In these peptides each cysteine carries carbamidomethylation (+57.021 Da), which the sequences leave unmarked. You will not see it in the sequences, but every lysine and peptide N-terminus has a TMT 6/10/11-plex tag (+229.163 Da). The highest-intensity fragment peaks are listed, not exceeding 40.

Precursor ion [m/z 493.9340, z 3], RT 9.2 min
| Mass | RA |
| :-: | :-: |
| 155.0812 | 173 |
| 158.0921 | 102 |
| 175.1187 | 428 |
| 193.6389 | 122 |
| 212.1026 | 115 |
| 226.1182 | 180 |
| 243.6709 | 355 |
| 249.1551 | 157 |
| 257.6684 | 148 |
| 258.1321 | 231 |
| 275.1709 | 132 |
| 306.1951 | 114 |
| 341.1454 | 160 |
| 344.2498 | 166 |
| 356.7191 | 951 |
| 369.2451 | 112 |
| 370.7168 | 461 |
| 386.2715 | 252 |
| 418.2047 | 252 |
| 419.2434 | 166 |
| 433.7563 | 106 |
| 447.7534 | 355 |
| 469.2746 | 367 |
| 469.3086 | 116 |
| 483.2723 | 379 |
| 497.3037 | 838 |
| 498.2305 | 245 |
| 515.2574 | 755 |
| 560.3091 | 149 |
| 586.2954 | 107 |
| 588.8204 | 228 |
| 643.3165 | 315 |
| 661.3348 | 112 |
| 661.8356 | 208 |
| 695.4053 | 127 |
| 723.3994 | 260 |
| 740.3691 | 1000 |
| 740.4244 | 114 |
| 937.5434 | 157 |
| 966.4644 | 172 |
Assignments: y(1) +R 175.12, y(4) +GGE 418.20, y(5) +P 515.26, y(5)++ 258.13, y(6) +A 586.30, y(7) +G 643.32, y(8) +P 740.37, y(10) +PE 966.46, b(1) +R 386.27, b(1)++ 193.64, b(2)++ +Q 257.67, b(3)++ +P 306.20, b(4) +E 740.42, b(4)++ 370.72, b(5)++ +P 419.24, b(6)++ +G 447.75, b(7)++ +A 483.27, b(9)++ +PG 560.31, b(10)++ +G 588.82, y(1)-NH3 158.09, y(5)-NH3 498.23, b(2)-NH3 497.30, b(2)-NH3++ 249.16, b(4)-NH3 723.40, int. PG 155.08, int. PGG 212.10, int. QP 226.12, int. PGGE 341.15
Likeliest peptide: RQPEPGAPGGER
ID confidence: 0.99
Other contenders: none
Intensity explained: 73% | Bonds covered: 11 of 11 | Neutral mass: 1478.780 Da | Order not shown by the fragments: none

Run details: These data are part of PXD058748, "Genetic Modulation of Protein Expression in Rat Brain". In terms of species, the sample is from Rattus norvegicus. Experimental condition: material: whole brain. enzyme=trypsin. Measured on Orbitrap Fusion (HCD).